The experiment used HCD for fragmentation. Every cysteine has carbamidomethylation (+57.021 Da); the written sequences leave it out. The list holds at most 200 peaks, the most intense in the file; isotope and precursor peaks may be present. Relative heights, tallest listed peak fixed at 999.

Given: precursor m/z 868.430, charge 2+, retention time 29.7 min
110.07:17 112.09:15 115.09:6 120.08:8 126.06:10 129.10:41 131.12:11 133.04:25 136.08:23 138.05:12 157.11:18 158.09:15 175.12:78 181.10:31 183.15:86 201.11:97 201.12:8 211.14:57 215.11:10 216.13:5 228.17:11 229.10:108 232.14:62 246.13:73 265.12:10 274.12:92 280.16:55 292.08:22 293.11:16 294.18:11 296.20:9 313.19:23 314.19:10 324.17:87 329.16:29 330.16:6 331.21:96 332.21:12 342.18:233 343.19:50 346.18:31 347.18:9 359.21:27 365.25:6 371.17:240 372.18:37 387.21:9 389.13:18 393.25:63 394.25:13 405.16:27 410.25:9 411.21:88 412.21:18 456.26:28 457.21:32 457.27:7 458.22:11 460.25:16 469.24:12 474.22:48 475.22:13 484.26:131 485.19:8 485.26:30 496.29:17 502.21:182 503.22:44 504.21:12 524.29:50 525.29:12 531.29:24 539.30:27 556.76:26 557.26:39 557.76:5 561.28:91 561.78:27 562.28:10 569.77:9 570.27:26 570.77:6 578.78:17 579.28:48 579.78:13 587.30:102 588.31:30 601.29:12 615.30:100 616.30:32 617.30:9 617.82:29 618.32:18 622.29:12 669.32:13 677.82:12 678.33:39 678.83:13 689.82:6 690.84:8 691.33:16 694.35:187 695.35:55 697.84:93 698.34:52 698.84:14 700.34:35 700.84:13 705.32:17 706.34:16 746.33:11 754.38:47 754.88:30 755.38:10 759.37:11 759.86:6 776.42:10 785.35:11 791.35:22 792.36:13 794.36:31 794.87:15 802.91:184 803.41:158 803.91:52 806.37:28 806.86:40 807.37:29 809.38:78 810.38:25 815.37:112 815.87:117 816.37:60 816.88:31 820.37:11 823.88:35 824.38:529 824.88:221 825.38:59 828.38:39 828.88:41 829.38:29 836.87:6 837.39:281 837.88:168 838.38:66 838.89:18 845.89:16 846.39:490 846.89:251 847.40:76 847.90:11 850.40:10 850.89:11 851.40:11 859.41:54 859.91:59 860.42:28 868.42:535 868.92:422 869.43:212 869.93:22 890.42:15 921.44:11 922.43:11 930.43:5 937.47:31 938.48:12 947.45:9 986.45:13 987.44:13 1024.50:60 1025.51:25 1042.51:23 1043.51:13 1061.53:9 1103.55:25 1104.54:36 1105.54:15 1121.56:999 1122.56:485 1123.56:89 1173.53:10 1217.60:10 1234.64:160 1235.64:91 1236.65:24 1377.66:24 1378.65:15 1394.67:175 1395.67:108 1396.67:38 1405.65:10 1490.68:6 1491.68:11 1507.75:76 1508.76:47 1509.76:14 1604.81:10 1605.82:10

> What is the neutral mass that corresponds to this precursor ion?
That works out to 1734.845 Da: (m/z − 1.00728) × 2.

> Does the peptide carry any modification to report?
Yes. Reportable: deamidation on N9.

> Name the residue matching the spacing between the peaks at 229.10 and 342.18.
Gap: 113.08 | Match: leucine or isoleucine (L/I) | Residue mass: 113.08

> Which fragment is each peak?
175.12 is y1 +R, 232.14 is y2 +G, 331.21 is y3 +V, 460.25 is y4 +E, 531.29 is y5 +A, 694.35 is y6 +Y, 809.38 is y7 +N(+0.98), 937.47 is y8 +K, 469.24 is y8^2, 1024.50 is y9 +S, 1121.56 is y10 +P, 561.28 is y10^2, 1234.64 is y11 +L, 617.82 is y11^2, 1394.67 is y12 +C, 697.84 is y12^2, 1507.75 is y13 +I, 754.38 is y13^2, 1604.81 is y14 +P, 802.91 is y14^2, 229.10 is b2 +MP, 342.18 is b3 +I, 502.21 is b4 +C, 615.30 is b5 +L, 1042.51 is b9, 1405.65 is b12 +YAE, 157.11 is y1-H2O, 158.09 is y1-NH3, 215.11 is y2-NH3, 1103.55 is y10-H2O, 1104.54 is y10-NH3, 324.17 is b3-H2O, 201.11 is a2, 474.22 is a4, 587.30 is a5, 1377.66 is a12, 868.42 is p^2, 183.15 is PI-CO internal, 211.14 is PI internal, 216.13 is SK internal, 246.13 is IC-CO internal, 274.12 is IC internal, 313.19 is PSK internal, 371.17 is PIC internal, 387.21 is ICL internal, 484.26 is PICL internal, 112.09 is imm. R-NH3, 133.04 is imm. C(cam), 136.08 is imm. Y, 314.19 is PSK internal M+1, 332.21 is y3 M+1, 343.19 is b3 M+1, 372.18 is PIC internal M+1, 475.22 is a4 M+1, 485.26 is PICL internal M+1, 503.22 is b4 M+1, 561.78 is y10^2 M+1, 562.28 is y10^2 M+2, 588.31 is a5 M+1, 616.30 is b5 M+1, 618.32 is y11^2 M+1, 695.35 is y6 M+1, 698.34 is y12^2 M+1, 698.84 is y12^2 M+2, 754.88 is y13^2 M+1, 755.38 is y13^2 M+2, 803.41 is y14^2 M+1, 803.91 is y14^2 M+2, 810.38 is y7 M+1, 868.92 is p^2 M+1, 869.43 is p^2 M+2, 869.93 is p^2 M+3, 938.48 is y8 M+1, 1025.51 is y9 M+1, 1043.51 is b9 M+1, 1105.54 is y10-NH3 M+1, 1122.56 is y10 M+1, 1123.56 is y10 M+2, 1235.64 is y11 M+1, 1236.65 is y11 M+2, 1378.65 is a12 M+1, 1395.67 is y12 M+1, 1396.67 is y12 M+2, 1508.76 is y13 M+1, 1509.76 is y13 M+2, 1605.82 is y14 M+1

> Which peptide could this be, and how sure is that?
* MPICLPSKN(+0.98)YAEVGR (confident)

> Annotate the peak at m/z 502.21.
Peak at m/z 502.21, assigned b4: the first 4 residues (MPIC), charge 1+.

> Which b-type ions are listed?
b2, b3, b4, b5, b9 and b12.

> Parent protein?
Haptoglobin-related protein (HPR, P00739), residues 205 to 219.